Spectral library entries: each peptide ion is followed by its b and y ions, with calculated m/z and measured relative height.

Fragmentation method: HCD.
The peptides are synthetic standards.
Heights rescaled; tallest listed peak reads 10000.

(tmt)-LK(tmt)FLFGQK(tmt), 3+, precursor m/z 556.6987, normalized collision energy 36
343.254(2200) = b1
350.760(3301) = b2++
376.276(3401) = y1
424.294(8301) = b3++
480.836(10000) = b4++
504.334(1899) = y2
554.370(4600) = b5++
561.356(7998) = y3
582.881(2000) = b6++
646.910(1899) = b7++
663.421(4199) = y7++
700.512(700) = b2
708.424(9502) = y4
821.508(2600) = y5
847.581(1000) = b3
960.665(1100) = b4
968.577(2500) = y6
1107.733(600) = b5
1164.755(400) = b6
1292.813(300) = b7

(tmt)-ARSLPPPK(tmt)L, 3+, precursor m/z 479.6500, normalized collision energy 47
132.102(200) = y1
229.158(10000) = b2++
272.674(5498) = b3++
293.710(500) = y3++
301.207(2000) = b1
329.216(2100) = b4++
342.236(1801) = y4++
377.742(7998) = b5++
426.269(3799) = b6++
457.308(1500) = b2
474.795(400) = b7++
489.360(3601) = y2
544.340(1400) = b3
586.413(9502) = y3
657.424(1400) = b4
683.465(4399) = y4
754.477(200) = b5
780.518(600) = y5

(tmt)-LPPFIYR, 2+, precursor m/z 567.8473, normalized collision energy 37
175.119(2200) = y1
338.182(300) = y2
343.254(4099) = b1
348.197(300) = y5++
396.724(600) = y6++
440.307(400) = b2
451.266(200) = y3
598.335(300) = y4
684.428(2400) = b4
695.388(1400) = y5
792.440(10000) = y6
797.512(1100) = b5
960.576(600) = b6

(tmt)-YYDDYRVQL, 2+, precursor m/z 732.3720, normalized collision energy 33
260.160(300) = y2
393.234(1300) = b1
553.261(1500) = b6++
556.297(400) = b2
602.795(300) = b7++
666.825(800) = b8++
671.324(2100) = b3
678.393(10000) = y5
786.351(9399) = b4
793.420(1600) = y6
908.447(300) = y7
949.414(400) = b5
1071.510(800) = y8

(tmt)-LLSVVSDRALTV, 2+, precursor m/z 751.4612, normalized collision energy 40
118.086(200) = y1
219.134(1899) = y2
343.254(10000) = b1
456.338(3999) = b2
543.370(3799) = b3
550.337(2700) = b8++
559.356(5898) = y5
585.856(700) = b9++
642.439(4199) = b4
674.383(400) = y6
692.922(800) = b11++
741.507(3601) = b5
761.415(1100) = y7
828.539(800) = b6
860.484(1300) = y8
943.566(1600) = b7
959.552(900) = y9
1046.584(2500) = y10
1099.667(200) = b8
1159.668(2800) = y11

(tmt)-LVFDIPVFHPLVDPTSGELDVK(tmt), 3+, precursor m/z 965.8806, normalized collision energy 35
343.254(2000) = b1
376.276(2800) = y1
442.323(1600) = b2
475.344(5400) = y2
587.829(700) = y9++
589.391(700) = b3
590.371(1700) = y3
649.379(2300) = b9++
697.905(900) = b10++
703.455(1300) = y4
704.418(9702) = b4
754.447(1400) = b11++
799.946(1000) = y13++
803.982(800) = b12++
817.502(10000) = b5
832.498(400) = y5
861.495(2400) = b13++
868.475(300) = y14++
889.519(1500) = y6
914.555(1200) = b6
960.545(100) = b15++
976.551(1400) = y7
1013.623(4500) = b7
1040.070(100) = y17++
1077.599(800) = y8
1096.612(300) = y18++
1097.093(400) = b18++
1160.692(5498) = b8
1174.652(9600) = y9
1211.149(200) = b20++
1260.683(100) = b21++
1289.679(2900) = y10
1297.751(1500) = b9
1388.747(1300) = y11
1501.831(500) = y12
1598.884(2400) = y13
1721.983(100) = b13
1735.943(100) = y14

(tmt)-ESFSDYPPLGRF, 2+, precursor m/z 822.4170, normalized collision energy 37
322.187(100) = y2
359.213(1500) = b1
379.209(300) = y3
446.245(1000) = b2
589.346(500) = y5
593.313(700) = b3
680.345(600) = b4
686.398(2200) = y6
739.878(600) = b11++
795.372(10000) = b5
849.462(7500) = y7
958.436(3201) = b6
964.489(300) = y8
1051.521(600) = y9
1055.488(200) = b7
1198.589(400) = y10
1265.625(100) = b9
1285.621(1100) = y11
1322.647(100) = b10

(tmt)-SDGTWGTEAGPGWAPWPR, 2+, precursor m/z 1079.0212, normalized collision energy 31
175.119(700) = y1
272.172(2300) = y2
317.202(1500) = b1
432.229(10000) = b2
458.251(400) = y3
489.251(1300) = b3
555.304(5200) = y4
590.298(4500) = b4
626.341(3000) = y5
776.378(3601) = b5
812.420(800) = y6
833.399(2100) = b6
869.442(500) = y7
934.447(2500) = b7
966.494(3301) = y8
1023.516(5200) = y9
1063.489(5698) = b8
1094.553(7002) = y10
1134.526(4500) = b9
1191.548(4600) = b10
1223.596(2800) = y11
1324.643(2200) = y12
1345.622(1500) = b12
1381.665(8101) = y13
1531.702(2600) = b13
1567.744(4399) = y14
1602.739(4199) = b14
1668.792(1200) = y15
1725.813(8301) = y16
1840.840(1200) = y17
1885.871(700) = b16

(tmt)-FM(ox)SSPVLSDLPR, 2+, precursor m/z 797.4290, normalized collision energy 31
175.119(1801) = y1
272.172(2000) = y2
377.239(2000) = b1
385.256(10000) = y3
500.283(300) = y4
524.274(600) = b2
587.315(400) = y5
611.306(400) = b3
698.338(1100) = b4
700.399(300) = y6
799.467(200) = y7
894.459(1400) = b6
896.520(2300) = y8
983.552(1300) = y9
1007.543(500) = b7
1070.584(1600) = y10
1094.575(300) = b8
1209.602(2900) = b9
1217.620(700) = y11
1322.686(800) = b10
1419.739(300) = b11

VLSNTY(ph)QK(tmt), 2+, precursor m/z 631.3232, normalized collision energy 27
213.160(3899) = b2
300.192(1700) = b3
376.276(4299) = y1
414.235(900) = b4
424.709(3999) = y4++
481.731(3301) = y5++
504.334(4299) = y2
525.247(10000) = y6++
581.789(2100) = y7++
747.364(4099) = y3
848.412(2900) = y4
962.455(1400) = y5
1049.487(3899) = y6

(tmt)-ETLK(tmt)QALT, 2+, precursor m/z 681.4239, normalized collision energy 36
120.066(200) = y1
233.150(100) = y2
359.213(1700) = b1
460.260(1200) = b2
465.805(2100) = b4++
529.834(5698) = b5++
565.353(10000) = b6++
573.345(700) = b3
621.895(7700) = b7++
789.503(900) = y5
902.587(600) = y6
930.602(200) = b4
1003.635(900) = y7
1058.661(200) = b5
1129.698(100) = b6

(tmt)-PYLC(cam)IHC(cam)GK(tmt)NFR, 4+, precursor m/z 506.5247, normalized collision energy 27
175.119(100) = y1
383.205(700) = y7+++
420.899(200) = y8+++
425.758(400) = y5++
474.243(200) = y9+++
490.286(800) = b2
505.774(2000) = y6++
507.276(10000) = b6++
567.971(100) = b10+++
574.303(2100) = y7++
587.291(100) = b7++
603.370(600) = b3
616.993(200) = b11+++
630.845(600) = y8++
710.861(300) = y9++
763.401(400) = b4
876.485(300) = b5

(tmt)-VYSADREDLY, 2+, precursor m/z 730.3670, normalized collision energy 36
182.081(700) = y1
295.165(300) = y2
329.239(2800) = b1
461.253(800) = b6++
492.302(1300) = b2
525.775(500) = b7++
579.334(1400) = b3
583.288(10000) = b8++
639.830(800) = b9++
650.371(1700) = b4
695.336(3301) = y5
765.398(3701) = b5
810.363(400) = y6
881.400(500) = y7
968.432(2100) = y8
1131.495(3601) = y9
1165.569(100) = b8